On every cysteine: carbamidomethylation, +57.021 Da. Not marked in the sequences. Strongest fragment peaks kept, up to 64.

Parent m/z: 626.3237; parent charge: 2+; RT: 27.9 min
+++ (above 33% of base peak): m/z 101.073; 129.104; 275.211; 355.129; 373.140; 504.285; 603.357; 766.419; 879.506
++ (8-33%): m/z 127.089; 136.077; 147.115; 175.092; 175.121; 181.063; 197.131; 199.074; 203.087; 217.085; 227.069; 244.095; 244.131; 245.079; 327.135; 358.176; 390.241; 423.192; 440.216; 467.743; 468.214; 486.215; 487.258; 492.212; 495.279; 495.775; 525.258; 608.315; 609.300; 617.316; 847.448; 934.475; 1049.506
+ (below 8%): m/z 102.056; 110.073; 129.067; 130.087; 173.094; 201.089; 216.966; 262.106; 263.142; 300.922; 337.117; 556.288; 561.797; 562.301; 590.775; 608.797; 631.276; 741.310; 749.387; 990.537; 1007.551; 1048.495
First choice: EDQLYVNDKK - almost certain
Elemental formula: C54H86N14O20
Calculated monoisotopic mass: 1250.6143 Da
Share of listed intensity explained: 73%
Bond coverage: 9 of 9
Source protein: Signal peptidase I (lepB, A0AAW9KBJ4)
Position in protein: 92-101
Neutral mass: 1250.633 Da
Order not fixed by the main ion series: none
Peak identities: immonium Q at 101.073, a1 at 102.056, y1-H2O at 129.104, y1-NH3 at 130.087, immonium Y at 136.077, y1 at 147.115, a2 at 217.085, b2-H2O at 227.069, int(DQ) at 244.095, int(DK) at 244.131, b2 at 245.079, int(YV) at 263.142, y2 at 275.211, b3-H2O at 355.129, int(NDK) at 358.176, b3 at 373.140, y3 at 390.241, b4-H2O at 468.214, y4-NH3 at 487.258, int(YVND) at 492.212, y8-H2O(2+) at 495.279, y8-NH3(2+) at 495.775, y4 at 504.285, y9(2+) at 561.797, y9(2+) iso1 at 562.301, y5 at 603.357, precursor-H2O(2+) at 617.316, b5-H2O at 631.276, y6-NH3 at 749.387, y6 at 766.419, y7 at 879.506, y8-NH3 at 990.537

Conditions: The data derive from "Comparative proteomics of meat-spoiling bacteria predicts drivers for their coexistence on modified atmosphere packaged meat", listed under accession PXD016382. Cells lysed in 8 M urea by bead beating, reduced (DTT), alkylated (chloroacetamide), trypsin digested, desalted; nanoLC C18 50 min gradient on Q Exactive HF-X, DDA, HCD, positive mode, label-free quantification. Sample details: material: bacterial cells; medium: meat simulation medium; time: exponential growth phase. Peptides were produced with trypsin as the protease. The instrument was Q Exactive HF-X, and the fragmentation method was HCD.